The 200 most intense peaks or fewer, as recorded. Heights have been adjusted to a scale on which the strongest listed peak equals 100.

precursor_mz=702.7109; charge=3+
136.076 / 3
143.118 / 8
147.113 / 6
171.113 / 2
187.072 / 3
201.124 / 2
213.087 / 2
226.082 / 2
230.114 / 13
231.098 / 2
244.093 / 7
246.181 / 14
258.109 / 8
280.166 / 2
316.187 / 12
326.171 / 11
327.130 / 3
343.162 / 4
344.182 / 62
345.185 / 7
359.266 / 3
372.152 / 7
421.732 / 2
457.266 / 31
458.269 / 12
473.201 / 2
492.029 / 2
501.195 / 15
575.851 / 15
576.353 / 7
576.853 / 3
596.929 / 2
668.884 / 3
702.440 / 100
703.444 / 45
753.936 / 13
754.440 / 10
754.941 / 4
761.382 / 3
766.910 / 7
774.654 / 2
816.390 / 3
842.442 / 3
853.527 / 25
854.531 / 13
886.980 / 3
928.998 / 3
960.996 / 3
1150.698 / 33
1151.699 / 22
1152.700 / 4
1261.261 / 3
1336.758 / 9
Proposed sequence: (+57.02)-AENEVGIGEPSLPSRPVVAK (35%)
Precursor neutral mass: 2105.111 Da
Ions assigned: GI-CO internal at 143.12, y1 at 147.11, GI internal at 171.11, GE internal at 187.07, y2-NH3 at 201.12, EN-H2O internal at 226.08, a2 at 230.11, EN internal at 244.09, b2 at 258.11, NEV internal at 343.16, b3 at 372.15, a4 at 473.20, b4 at 501.20, y11^2 at 575.85, y11^2 iso1 at 576.35, y11^2 iso2 at 576.85, y13^2 at 668.88, y15^2 at 753.94, y15^2 iso1 at 754.44, y15^2 iso2 at 754.94, y8 at 853.53, y8 iso1 at 854.53, y11 at 1150.70, y11 iso1 at 1151.70, y11 iso2 at 1152.70, y13 at 1336.76

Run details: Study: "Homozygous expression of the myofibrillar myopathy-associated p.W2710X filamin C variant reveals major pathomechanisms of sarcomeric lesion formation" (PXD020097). Origin (species): Mus musculus. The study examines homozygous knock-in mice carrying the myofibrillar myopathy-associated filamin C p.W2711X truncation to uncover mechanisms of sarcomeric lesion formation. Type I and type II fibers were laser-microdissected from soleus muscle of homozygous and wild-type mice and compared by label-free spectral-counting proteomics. The protease used was trypsin. MS instrument: Q Exactive.